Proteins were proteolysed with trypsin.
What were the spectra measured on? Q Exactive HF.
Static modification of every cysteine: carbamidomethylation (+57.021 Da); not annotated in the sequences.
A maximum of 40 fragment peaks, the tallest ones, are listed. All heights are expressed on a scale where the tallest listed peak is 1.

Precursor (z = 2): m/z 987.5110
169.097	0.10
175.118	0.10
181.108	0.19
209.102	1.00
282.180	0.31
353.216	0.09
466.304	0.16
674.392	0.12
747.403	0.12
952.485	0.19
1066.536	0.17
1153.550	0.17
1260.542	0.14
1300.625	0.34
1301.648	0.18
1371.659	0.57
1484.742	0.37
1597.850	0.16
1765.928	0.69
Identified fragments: {"175.118": "y1 +R", "952.485": "y8", "1066.536": "y9 +N", "1153.550": "y10 +S", "1300.625": "y11 +F", "1371.659": "y12 +A", "1484.742": "y13 +L", "1597.850": "y14 +I", "1765.928": "y16 +PA", "209.102": "b2 +HA", "674.392": "b7", "181.108": "a2", "169.097": "internal-AP", "282.180": "internal-PAI", "353.216": "internal-APAI", "466.304": "internal-PAILA"}
Match: HAPAILAFSNPSTNSYKR - 99%
Modifications: none
Calculated mass: 1973.0119 Da
Mass error: -2.3 ppm
Intensity explained: 92%
Bonds covered: 9 of 17
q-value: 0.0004
Precursor neutral mass: 1973.007 Da
Order not shown by the fragments: H1-A2, P3-A4, P11-K17